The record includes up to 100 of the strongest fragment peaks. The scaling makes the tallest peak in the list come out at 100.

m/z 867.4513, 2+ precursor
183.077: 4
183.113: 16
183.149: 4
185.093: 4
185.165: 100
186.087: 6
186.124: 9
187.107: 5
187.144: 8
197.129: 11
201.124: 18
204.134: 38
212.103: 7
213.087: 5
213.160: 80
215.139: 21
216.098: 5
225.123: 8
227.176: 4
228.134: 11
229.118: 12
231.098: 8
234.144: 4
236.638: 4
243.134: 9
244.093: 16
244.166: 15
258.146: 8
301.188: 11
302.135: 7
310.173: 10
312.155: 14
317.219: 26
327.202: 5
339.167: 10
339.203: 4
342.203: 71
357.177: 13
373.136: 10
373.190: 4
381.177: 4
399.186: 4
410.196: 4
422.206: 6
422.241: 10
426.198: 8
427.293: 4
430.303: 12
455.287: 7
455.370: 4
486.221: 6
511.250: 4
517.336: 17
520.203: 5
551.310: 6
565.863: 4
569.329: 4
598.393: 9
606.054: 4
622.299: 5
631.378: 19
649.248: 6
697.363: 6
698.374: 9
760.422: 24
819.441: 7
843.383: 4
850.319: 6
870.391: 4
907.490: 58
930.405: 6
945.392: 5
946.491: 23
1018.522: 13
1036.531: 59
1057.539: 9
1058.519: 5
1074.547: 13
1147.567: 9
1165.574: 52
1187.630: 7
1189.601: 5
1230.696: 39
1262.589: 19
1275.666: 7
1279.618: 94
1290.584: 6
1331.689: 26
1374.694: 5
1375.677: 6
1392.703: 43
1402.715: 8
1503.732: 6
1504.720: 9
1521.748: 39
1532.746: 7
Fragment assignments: y2 at 204.134; y3 at 317.219; y4 at 430.303; y5 at 517.336; y6 at 631.378; y7 at 760.422; y8 at 907.490; y9 at 1036.531; y10 at 1165.574; y11 at 1279.618; y12 at 1392.703; y13 at 1521.748; b2 at 213.160; b3 at 342.203; b4 at 455.287; b5 at 569.329; b6 at 698.374; y2-H2O at 186.124; y2-NH3 at 187.107; y9-H2O at 1018.522; y10-H2O at 1147.567; y11-NH3 at 1262.589; y12-H2O at 1374.694; y12-NH3 at 1375.677; y13-H2O at 1503.732; y13-NH3 at 1504.720; a2 at 185.165; a4 at 427.293; SL-H2O internal at 183.113; SL internal at 201.124; EL-CO internal at 215.139; NE-CO internal at 216.098; EL-H2O internal at 225.123; LL internal at 227.176; LN internal at 228.134; VE internal at 229.118; EL internal at 243.134; NE internal at 244.093; ELN-H2O internal at 339.167; ELN internal at 357.177; NEE internal at 373.136; ELNE internal at 486.221; NEEF internal at 520.203
ID: LVELNEEFENSLLGK
Reliability: 0.99
Mods: none
Chemical formula: C77H124N18O27
Monoisotopic mass: 1732.8883 Da
Mass error: -0.2 ppm
Matched intensity: 71%
Bonds covered: 12 of 14
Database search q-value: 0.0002
Protein: Nuclear migration protein JNM1 (JNM1, P36224)
Location: 236-250
Residues whose order the peaks leave open: L1-V2, G14-K15

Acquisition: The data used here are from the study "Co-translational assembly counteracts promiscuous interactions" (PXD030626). The sample derives from Saccharomyces cerevisiae. Recorded for this sample: material: affinity pull-down eluate. enzyme=trypsin. The peptides were measured on Orbitrap Fusion Lumos. Note that fragments of known charge are reported as if singly charged.